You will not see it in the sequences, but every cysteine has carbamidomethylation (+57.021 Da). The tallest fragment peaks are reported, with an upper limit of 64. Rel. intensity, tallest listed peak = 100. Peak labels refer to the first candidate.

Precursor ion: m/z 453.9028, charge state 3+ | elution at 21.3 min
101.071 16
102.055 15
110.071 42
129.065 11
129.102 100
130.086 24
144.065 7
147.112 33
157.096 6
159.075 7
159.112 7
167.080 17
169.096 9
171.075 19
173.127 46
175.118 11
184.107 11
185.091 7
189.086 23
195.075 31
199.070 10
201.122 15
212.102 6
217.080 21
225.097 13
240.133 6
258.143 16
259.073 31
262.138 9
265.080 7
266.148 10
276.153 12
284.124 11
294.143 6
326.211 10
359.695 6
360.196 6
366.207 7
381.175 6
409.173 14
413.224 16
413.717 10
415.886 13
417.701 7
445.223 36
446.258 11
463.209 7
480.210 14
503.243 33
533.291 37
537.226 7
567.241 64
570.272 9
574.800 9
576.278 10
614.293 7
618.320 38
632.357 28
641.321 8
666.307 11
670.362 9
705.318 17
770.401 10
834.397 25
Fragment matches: {"y1": 147.112, "y2": 262.138, "y3": 409.173, "y4": 480.210, "y5": 567.241, "y5++": 284.124, "y6": 666.307, "y8": 834.397, "y8++": 417.701, "y11++": 574.800, "y12+++": 415.886, "b2": 212.102, "y1-H2O": 129.102, "y1-NH3": 130.086, "y5-CH4SO": 503.243, "y8-CH4SO": 770.401, "b2-NH3": 195.075, "b4-NH3": 381.175, "a2": 184.107, "internal AVS-H2O": 240.133, "internal AVS": 258.143}
Assignment: NPSVKPAVSAM(ox)DK
Probability correct: 0.99
Next best: n/a
Modified residues: oxidation on M11
Intensity explained: 41%
Bond coverage: 9 of 12
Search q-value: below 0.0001
Residues whose order the peaks leave open: S3-K5, P6-A7

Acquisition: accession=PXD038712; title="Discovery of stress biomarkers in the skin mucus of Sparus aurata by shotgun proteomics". Source organism: Sparus aurata. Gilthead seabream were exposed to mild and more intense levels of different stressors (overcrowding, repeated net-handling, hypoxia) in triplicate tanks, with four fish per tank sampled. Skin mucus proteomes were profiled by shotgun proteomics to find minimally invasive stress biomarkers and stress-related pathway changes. Conditions of this sample: material: skin mucus; treatment: hypoxia. Enzyme: trypsin. Data acquired on Q Exactive.